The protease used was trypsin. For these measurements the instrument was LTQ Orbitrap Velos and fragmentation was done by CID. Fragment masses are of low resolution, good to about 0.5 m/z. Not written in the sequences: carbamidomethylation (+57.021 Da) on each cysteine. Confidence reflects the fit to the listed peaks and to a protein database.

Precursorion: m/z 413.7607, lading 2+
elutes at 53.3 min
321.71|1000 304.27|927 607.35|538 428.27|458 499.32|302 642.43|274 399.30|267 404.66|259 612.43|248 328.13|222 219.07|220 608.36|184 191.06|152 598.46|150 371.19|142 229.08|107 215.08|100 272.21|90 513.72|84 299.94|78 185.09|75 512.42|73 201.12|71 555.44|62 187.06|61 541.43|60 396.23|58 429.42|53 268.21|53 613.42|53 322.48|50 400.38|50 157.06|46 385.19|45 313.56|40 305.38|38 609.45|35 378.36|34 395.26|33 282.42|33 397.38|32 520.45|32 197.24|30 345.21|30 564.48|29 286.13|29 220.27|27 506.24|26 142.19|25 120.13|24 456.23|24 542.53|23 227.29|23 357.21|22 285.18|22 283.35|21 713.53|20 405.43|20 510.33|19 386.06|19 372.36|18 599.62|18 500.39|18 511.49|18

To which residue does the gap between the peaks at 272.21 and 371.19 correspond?
Between the peaks lies a gap of 98.98, matching valine (V), for which the residue mass is 99.07.

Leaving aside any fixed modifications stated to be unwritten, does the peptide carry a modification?
Negative.

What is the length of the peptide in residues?
Its length is 8 residues.

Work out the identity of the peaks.
197.24 (b2-H2O), 215.08 (b2), 268.21 (b3-H2O), 272.21 (y2), 286.13 (b3), 371.19 (y3), 372.36 (y3 M+1), 399.30 (b4), 400.38 (b4 M+1), 404.66 (parent-H2O++), 428.27 (y4), 429.42 (y4 M+1), 456.23 (b5), 541.43 (y5), 542.53 (y5 M+1), 555.44 (b6), 612.43 (y6), 613.42 (y6 M+1)

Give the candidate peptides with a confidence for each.
* LTALGVPR: 0.99

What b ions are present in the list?
b2, b3, b4, b5 and b6.